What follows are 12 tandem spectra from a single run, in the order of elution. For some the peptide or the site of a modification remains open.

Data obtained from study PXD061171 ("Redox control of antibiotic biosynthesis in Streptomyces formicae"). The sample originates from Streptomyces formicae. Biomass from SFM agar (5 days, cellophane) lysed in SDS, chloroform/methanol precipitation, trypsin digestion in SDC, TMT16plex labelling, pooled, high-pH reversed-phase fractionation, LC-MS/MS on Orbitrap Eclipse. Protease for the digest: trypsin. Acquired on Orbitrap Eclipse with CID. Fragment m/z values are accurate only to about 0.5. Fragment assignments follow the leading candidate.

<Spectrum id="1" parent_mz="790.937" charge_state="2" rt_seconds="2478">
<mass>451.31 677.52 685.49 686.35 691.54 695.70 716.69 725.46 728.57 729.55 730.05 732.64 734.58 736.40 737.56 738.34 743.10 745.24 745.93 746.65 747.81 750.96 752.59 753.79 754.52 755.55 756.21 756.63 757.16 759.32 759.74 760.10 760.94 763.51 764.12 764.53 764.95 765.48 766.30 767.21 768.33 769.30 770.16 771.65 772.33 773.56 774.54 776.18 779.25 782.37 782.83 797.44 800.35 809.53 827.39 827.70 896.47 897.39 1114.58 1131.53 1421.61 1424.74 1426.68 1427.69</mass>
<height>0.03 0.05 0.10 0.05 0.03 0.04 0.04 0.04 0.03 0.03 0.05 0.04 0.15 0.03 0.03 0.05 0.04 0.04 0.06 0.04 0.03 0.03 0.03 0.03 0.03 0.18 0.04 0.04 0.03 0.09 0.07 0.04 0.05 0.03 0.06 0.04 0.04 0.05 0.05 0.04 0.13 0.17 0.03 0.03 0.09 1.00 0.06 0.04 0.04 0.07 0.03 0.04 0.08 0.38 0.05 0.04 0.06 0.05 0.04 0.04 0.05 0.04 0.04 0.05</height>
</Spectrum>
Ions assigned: nothing assigned
ID: unidentified

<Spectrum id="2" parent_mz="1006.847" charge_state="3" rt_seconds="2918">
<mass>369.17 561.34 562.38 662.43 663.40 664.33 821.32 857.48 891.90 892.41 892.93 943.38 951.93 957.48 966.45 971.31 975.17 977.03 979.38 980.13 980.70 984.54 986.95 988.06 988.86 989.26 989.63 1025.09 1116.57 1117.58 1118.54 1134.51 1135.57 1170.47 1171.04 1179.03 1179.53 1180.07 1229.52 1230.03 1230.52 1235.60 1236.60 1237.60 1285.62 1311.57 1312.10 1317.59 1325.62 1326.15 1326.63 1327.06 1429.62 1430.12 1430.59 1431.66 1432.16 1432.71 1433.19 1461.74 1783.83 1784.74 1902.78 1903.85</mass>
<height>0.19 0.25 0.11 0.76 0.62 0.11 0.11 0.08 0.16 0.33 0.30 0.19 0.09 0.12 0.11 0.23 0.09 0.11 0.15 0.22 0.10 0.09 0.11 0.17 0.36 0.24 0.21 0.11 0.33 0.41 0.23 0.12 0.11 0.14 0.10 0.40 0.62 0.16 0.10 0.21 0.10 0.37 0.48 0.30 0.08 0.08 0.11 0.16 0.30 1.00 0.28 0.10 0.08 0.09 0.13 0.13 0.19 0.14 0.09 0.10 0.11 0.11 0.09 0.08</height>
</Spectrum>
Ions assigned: 369.17 y3, 561.34 b2, 562.38 b2 iso1, 662.43 y6, 821.32 b4, 892.41 y16++, 951.93 b14++, 1116.57 y10, 1117.58 b7-NH3, 1118.54 b7-NH3 iso1, 1134.51 b7, 1179.53 b18++, 1230.03 y22++, 1235.60 b8, 1326.15 b21++, 1461.74 b10, 1783.83 y16, 1784.74 y16 iso1, 1902.78 b14, 1903.85 b14 iso1
ID: [+304.2071]-QQPYGQQTPQ[+0.9840]GQQQPYGHPPVPPR (25%) / [+304.2071]-QQPYGQQ[+0.9840]TPQGQQQPYGHPPVPPR (10%) / [+304.2071]-QQPYGQQTPQGQ[+0.9840]QQPYGHPPVPPR (5%) / [+304.2071]-QQPYGQQTPQGQQ[+0.9840]QPYGHPPVPPR (5%)

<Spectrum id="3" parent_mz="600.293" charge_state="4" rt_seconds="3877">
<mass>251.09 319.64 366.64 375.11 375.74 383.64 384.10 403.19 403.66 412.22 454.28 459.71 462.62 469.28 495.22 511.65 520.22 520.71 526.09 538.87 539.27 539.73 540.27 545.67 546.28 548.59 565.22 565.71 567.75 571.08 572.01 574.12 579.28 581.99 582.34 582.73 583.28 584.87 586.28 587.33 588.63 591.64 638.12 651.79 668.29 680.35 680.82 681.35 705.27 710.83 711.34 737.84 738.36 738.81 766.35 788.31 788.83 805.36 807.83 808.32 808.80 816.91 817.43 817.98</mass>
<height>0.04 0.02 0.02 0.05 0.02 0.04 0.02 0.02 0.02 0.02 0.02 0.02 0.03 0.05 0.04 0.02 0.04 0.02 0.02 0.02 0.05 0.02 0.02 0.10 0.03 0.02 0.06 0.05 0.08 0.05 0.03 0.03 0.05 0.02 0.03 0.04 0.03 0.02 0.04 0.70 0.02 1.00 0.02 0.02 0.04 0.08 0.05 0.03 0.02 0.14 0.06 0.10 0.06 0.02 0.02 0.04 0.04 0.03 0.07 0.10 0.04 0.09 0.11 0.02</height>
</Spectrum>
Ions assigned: 251.09 b2, 668.29 y5, 710.83 y20-H2O+++, 737.84 y13++, 766.35 b7, 808.32 y15-H2O++ or y15-NH3++, 816.91 y15++
ID: LHGSENQGTDGLVTAIHGSYWR (99%)
Modified residues: none

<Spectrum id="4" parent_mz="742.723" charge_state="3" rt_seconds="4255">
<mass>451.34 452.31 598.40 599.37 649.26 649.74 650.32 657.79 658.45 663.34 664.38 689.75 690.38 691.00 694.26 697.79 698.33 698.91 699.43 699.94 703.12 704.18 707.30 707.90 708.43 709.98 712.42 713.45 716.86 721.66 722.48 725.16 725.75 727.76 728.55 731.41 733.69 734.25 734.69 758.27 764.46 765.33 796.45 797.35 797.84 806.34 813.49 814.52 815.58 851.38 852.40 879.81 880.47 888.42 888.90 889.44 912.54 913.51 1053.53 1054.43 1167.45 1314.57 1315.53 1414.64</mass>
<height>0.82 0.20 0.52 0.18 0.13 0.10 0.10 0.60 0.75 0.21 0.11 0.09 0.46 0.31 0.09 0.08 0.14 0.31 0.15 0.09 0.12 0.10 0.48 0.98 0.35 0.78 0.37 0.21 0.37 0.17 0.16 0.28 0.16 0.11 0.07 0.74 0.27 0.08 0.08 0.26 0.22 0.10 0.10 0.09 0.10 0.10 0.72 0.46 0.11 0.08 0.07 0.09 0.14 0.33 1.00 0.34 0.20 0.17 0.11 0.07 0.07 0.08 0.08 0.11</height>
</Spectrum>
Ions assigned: 451.34 y1, 452.31 y1 iso1, 598.40 y2, 599.37 y2 iso1, 657.79 b10++, 663.34 b4, 664.38 b4 iso1, 698.33 b11-H2O++, 707.30 b11++, 712.42 y3, 713.45 y3 iso1, 764.46 b5, 765.33 b5 iso1, 796.45 y4-NH3, 813.49 y4, 814.52 y4 iso1, 851.38 b6, 888.90 b14++, 912.54 y5, 1053.53 b8, 1054.43 b8 iso1, 1167.45 b9, 1314.57 b10, 1315.53 b10 iso1
ID: [+304.2071]-EGTATSN[+0.9840]SNFVTNFK[+304.2071] (70%) / [+304.2071]-EGTATSNSN[+0.9840]FVTNFK[+304.2071] (20%)

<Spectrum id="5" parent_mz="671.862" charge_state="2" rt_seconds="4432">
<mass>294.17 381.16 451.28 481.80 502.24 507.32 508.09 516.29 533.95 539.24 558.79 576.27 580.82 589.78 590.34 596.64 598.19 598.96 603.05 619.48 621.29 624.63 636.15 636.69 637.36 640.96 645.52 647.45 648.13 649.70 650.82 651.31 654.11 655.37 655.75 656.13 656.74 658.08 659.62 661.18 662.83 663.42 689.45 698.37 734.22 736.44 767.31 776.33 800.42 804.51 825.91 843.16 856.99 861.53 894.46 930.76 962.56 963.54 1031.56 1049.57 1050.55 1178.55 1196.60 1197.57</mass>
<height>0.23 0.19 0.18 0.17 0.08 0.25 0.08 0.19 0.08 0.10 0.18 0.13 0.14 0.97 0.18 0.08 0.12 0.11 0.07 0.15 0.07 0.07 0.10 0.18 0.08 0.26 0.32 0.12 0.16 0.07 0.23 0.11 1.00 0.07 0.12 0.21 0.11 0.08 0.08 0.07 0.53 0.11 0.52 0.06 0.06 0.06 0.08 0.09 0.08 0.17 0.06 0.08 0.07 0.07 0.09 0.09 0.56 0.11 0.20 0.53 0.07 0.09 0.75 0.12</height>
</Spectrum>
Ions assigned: 294.17 y2, 381.16 y3, 539.24 y5, 576.27 b3, 654.11 y6, 662.83 precursor-H2O++, 689.45 b4, 767.31 y7, 804.51 b5, 861.53 b6, 962.56 b7, 963.54 b7 iso1, 1031.56 b8-H2O, 1049.57 b8, 1050.55 b8 iso1, 1178.55 b9-H2O, 1196.60 b9, 1197.57 b9 iso1
ID: [+304.2071]-TGLIDGTSFQ (99%)
Modified residues: a TMTpro tag on the N-terminus

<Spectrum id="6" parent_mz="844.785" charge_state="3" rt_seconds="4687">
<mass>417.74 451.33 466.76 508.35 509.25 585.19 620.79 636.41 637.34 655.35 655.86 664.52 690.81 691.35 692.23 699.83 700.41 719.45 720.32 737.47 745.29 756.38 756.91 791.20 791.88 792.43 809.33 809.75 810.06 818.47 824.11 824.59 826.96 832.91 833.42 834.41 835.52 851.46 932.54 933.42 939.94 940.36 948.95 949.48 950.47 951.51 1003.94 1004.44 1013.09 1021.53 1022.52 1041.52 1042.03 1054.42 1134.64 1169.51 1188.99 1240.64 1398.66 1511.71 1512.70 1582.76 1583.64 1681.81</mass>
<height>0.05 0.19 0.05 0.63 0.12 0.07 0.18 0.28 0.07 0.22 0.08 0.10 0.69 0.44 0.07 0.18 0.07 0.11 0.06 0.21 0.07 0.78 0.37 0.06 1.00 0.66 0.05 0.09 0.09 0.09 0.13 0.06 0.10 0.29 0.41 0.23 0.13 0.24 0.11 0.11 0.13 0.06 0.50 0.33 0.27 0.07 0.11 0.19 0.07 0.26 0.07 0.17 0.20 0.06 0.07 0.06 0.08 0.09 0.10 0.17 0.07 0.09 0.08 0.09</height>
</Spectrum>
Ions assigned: 451.33 y1, 508.35 y2, 509.25 y2 iso1, 620.79 b9++, 636.41 y3, 637.34 y3 iso1, 655.35 b10-H2O++, 664.52 b10++, 690.81 b11-H2O++, 699.83 b11++, 719.45 y4-H2O, 720.32 y4-H2O iso1, 737.47 y4, 756.38 b12++, 791.88 b13++, 832.91 b14-H2O++ or b14-NH3++, 833.42 y5-H2O, 851.46 y5, 932.54 y6-H2O, 939.94 b16-H2O++, 948.95 b16++, 1003.94 b17-H2O++, 1013.09 b17++, 1021.53 y7, 1022.52 y7 iso1, 1041.52 b18++, 1054.42 b7, 1134.64 y8, 1169.51 b8, 1240.64 b9, 1398.66 b11, 1511.71 b12, 1512.70 b12 iso1, 1582.76 b13, 1583.64 b13 iso1, 1681.81 b14
ID: [+304.2071]-TGTDFDLDASAIAVNTQGK[+304.2071] (99%)
Modified residues: a TMTpro tag on the N-terminus and a TMTpro tag on K19

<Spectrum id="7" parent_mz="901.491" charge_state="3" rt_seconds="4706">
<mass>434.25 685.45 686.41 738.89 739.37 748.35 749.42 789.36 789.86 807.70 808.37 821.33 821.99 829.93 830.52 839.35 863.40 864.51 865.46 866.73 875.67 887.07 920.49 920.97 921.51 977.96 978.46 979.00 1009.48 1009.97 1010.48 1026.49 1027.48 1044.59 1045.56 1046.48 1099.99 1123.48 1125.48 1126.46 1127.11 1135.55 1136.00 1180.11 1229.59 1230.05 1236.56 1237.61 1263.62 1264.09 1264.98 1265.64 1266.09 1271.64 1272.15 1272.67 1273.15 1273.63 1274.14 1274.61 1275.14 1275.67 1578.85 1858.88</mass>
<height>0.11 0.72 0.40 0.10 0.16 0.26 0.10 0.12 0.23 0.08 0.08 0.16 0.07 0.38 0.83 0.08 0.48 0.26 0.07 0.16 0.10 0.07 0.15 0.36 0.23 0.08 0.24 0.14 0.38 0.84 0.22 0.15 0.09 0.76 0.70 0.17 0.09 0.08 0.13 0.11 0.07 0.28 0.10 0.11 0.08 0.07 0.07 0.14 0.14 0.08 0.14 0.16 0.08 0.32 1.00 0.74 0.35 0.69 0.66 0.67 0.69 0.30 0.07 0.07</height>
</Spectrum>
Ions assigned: 434.25 b1, 685.45 y7, 686.41 y7 iso1, 739.37 y11++, 748.35 b5, 749.42 b5 iso1, 789.86 y12++, 829.93 b10++, 839.35 y13++, 863.40 b6, 864.51 b6 iso1, 920.97 y14++, 978.46 y15++, 1009.97 b13++, 1026.49 b7, 1027.48 b7 iso1, 1044.59 y10, 1099.99 y18++, 1123.48 b16++, 1125.48 b8, 1126.46 b8 iso1, 1135.55 y19++, 1180.11 b17++, 1229.59 b18++, 1264.98 b19++
ID: [+304.2071]-EAGADDYVTK[+304.2071]PFDGAVLVAR (99%)
Modified residues: a TMTpro tag on the N-terminus and a TMTpro tag on K10

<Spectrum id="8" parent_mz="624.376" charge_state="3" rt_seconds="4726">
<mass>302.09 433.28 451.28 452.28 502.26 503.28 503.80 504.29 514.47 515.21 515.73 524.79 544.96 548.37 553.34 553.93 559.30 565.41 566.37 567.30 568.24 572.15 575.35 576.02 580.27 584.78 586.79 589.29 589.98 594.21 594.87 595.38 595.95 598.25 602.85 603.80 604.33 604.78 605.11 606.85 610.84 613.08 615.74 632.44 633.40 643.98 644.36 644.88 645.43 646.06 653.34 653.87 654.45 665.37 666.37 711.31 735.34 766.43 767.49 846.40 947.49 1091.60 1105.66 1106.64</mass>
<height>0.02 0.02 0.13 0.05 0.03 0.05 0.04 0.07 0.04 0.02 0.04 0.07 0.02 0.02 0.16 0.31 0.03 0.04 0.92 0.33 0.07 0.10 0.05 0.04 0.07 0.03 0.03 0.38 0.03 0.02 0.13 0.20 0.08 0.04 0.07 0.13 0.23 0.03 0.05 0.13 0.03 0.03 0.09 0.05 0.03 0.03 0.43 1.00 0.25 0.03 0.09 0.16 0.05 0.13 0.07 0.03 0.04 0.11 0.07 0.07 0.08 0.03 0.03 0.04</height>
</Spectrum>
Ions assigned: 451.28 y1, 452.28 y1 iso1, 503.28 a2, 503.80 b6++, 548.37 y2-H2O, 553.34 b7++, 566.37 y2, 567.30 y2 iso1, 572.15 y7++, 594.87 b8-H2O++, 603.80 b8++, 632.44 b3, 644.36 b9-H2O++, 653.87 b9++, 665.37 y3, 666.37 y3 iso1, 766.43 y4, 767.49 y4 iso1, 1105.66 b7
ID: [+304.2071]-IITPYNVTVDK[+304.2071] (99%)
Modified residues: a TMTpro tag on the N-terminus and a TMTpro tag on K11

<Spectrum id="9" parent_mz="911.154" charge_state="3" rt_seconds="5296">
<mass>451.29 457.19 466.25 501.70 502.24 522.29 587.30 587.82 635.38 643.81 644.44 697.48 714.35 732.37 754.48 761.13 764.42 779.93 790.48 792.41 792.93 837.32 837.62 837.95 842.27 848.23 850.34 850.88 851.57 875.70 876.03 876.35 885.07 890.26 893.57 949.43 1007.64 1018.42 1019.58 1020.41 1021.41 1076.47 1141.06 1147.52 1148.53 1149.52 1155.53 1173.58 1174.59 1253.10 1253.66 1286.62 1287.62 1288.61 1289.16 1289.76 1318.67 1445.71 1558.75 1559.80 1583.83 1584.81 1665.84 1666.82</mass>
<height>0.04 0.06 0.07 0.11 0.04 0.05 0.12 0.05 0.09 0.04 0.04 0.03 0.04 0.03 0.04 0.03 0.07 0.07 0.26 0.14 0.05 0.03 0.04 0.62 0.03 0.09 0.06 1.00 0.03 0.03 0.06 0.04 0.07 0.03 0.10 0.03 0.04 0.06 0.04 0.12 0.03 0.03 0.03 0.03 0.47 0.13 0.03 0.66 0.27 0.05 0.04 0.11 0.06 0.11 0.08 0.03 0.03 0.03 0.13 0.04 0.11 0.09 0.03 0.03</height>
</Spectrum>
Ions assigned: 587.30 y11++, 643.81 y12++, 732.37 y7, 779.93 b12++, 792.41 y15++, 949.43 b6, 1020.41 b7, 1021.41 b7 iso1, 1076.47 y10, 1148.53 b8, 1149.52 b8 iso1, 1155.53 y11-H2O, 1173.58 y11, 1174.59 y11 iso1, 1253.10 b21++, 1286.62 y12, 1287.62 y12 iso1, 1288.61 b22++, 1445.71 b11, 1558.75 b12, 1559.80 b12 iso1, 1583.83 y15, 1584.81 y15 iso1
ID: [+304.2071]-LNNDSTAQPSLLPGWTVGHVLAH (99%)
Modified residues: a TMTpro tag on the N-terminus

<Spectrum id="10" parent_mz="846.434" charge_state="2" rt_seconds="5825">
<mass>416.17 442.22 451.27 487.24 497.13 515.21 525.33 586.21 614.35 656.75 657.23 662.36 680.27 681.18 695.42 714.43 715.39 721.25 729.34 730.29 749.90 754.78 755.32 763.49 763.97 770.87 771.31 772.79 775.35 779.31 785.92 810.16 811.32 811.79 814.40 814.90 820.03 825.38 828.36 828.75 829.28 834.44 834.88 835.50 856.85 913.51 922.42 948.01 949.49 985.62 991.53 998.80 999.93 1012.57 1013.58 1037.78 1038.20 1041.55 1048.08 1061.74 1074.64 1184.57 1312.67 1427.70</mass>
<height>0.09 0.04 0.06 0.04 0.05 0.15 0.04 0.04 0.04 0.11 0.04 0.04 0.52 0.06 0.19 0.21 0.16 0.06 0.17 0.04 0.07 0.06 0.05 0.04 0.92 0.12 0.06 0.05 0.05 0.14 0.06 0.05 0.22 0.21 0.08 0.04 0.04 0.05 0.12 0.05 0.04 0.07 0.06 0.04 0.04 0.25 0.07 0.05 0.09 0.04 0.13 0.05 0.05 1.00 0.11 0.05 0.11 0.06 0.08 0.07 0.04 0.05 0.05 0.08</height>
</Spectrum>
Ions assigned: 451.27 y4, 525.33 b2, 662.36 y7-H2O, 680.27 y7, 681.18 y7 iso1, 729.34 b4, 730.29 b4 iso1, 779.31 y8, 814.40 a5, 913.51 b6, 1012.57 b7, 1013.58 b7 iso1, 1184.57 b9, 1427.70 b12
ID: [+304.2071]-GYGFIAVDGGADVF (99%)
Modified residues: a TMTpro tag on the N-terminus

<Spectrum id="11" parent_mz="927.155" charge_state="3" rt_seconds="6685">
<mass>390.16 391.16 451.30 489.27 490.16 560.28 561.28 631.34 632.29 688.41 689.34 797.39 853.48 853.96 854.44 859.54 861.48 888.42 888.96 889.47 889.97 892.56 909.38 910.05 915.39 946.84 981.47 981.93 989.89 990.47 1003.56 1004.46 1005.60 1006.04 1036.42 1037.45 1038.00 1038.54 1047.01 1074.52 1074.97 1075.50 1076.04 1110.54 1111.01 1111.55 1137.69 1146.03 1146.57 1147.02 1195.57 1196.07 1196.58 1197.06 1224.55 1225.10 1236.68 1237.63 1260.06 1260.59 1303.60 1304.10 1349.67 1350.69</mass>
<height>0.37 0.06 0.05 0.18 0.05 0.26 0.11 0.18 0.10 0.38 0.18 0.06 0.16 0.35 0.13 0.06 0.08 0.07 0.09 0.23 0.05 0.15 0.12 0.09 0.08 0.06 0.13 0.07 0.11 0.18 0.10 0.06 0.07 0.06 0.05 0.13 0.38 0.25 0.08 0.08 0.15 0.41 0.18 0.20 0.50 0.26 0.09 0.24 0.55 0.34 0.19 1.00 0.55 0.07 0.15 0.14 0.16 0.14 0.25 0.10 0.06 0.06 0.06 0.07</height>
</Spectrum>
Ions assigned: 390.16 y4, 391.16 y4 iso1, 489.27 y5, 490.16 y5 iso1, 560.28 y6, 561.28 y6 iso1, 631.34 y7, 688.41 y8, 689.34 y8 iso1, 797.39 b12++, 853.96 b13++, 861.48 a6, 888.42 y10, 888.96 b14++, 889.47 b6, 990.47 b16++, 1003.56 y11, 1004.46 y11 iso1, 1036.42 b7, 1047.01 b17++, 1074.52 y12, 1075.50 b18++, 1111.01 b19++, 1146.57 b20++, 1196.07 b21++, 1224.55 b22++, 1236.68 b9, 1237.63 b9 iso1, 1260.06 b23++, 1349.67 b10
ID: [+304.2071]-VNGAENFSIIENLADSLGAAVGASR (90%)
Modified residues: a TMTpro tag on the N-terminus

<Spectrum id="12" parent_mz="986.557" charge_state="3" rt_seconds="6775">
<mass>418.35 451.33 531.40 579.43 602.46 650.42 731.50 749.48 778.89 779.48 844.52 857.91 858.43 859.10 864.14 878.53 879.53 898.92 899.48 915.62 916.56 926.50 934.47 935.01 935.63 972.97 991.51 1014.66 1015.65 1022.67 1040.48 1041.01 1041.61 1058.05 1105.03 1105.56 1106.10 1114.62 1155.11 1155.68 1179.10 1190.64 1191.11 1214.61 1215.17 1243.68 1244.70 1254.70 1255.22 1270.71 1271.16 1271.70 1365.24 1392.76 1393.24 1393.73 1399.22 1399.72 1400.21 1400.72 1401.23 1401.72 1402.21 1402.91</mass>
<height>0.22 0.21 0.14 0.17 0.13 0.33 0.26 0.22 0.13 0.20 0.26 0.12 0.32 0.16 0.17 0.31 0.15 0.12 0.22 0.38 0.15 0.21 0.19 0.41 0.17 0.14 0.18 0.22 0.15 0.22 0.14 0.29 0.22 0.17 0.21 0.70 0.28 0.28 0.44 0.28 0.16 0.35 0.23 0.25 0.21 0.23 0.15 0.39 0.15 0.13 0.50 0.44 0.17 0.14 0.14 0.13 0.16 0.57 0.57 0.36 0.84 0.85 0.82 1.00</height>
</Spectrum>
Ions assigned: nothing assigned
ID: unknown